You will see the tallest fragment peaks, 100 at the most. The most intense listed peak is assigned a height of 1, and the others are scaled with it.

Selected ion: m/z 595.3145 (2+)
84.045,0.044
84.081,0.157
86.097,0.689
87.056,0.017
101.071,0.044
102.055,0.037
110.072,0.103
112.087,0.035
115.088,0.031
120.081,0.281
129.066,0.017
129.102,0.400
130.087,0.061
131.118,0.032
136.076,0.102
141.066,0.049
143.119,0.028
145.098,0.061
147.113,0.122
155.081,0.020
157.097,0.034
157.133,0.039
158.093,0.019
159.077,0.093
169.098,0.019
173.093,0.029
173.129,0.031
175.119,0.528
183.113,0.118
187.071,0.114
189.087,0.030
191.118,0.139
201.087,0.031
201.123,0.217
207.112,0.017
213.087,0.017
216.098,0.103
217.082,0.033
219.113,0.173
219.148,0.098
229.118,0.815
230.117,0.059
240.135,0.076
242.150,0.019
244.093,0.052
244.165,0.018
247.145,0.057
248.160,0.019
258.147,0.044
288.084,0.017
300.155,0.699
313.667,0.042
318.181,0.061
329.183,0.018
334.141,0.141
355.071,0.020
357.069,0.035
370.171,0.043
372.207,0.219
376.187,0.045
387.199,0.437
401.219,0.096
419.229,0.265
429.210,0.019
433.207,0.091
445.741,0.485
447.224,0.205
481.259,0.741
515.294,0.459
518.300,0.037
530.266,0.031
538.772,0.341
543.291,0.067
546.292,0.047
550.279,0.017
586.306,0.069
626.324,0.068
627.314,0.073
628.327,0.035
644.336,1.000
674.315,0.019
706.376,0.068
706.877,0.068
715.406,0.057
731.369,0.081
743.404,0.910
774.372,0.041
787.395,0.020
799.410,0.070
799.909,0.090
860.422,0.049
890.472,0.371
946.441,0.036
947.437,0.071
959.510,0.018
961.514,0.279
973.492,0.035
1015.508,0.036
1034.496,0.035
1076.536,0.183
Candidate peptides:
* LDAFVEKPDR (firm)
Modified residues: none | Formula: C53H84N14O17 | Theoretical neutral mass: 1188.6139 Da | Bonds covered: 8 of 9 | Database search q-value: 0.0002 | Observed mass: 1188.614 Da | Stretches of unproven order: P8-D9
Fragment ions: E-H2O immonium 84.045 | K-NH3 immonium 84.081 | L/I immonium 86.097 | E immonium 102.055 | R-NH3 immonium 112.087 | F immonium 120.081 | y1-NH3+ 158.093 | DA-CO internal 159.077 | y1+ 175.119 | DA internal 187.071 | AF-CO internal 191.118 | a2+ 201.123 | PD internal 213.087 | AF internal 219.113 | FV-CO internal 219.148 | b2+ 229.118 | EK-H2O internal 240.135 | FV internal 247.145 | EK internal 258.147 | b3+ 300.155 | y5-H2O++ 313.667 | AFV internal 318.181 | DAF internal 334.141 | y3-NH3+ 370.171 | y6++ 372.207 | FVE internal 376.187 | y3+ 387.199 | a4+ 419.229 | b4-H2O+ 429.210 | DAFV internal 433.207 | y7++ 445.741 | b4+ 447.224 | y8++ 481.259 | y4+ 515.294 | a5+ 518.300 | y9++ 538.772 | b5+ 546.292 | parent-H2O++ 586.306 | y5-H2O+ 626.324 | y5-NH3+ 627.314 | y5+ 644.336 | y6+ 743.404 | y7+ 890.472 | y8+ 961.514 | b9+ 1015.508 | y9+ 1076.536

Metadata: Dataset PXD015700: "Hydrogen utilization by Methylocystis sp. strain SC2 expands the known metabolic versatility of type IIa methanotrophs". The sample originates from Methylocystis hydrogenophila. Sample details: strain: SC2; material: cells. The proteins were cleaved with trypsin. Data were collected on Q Exactive.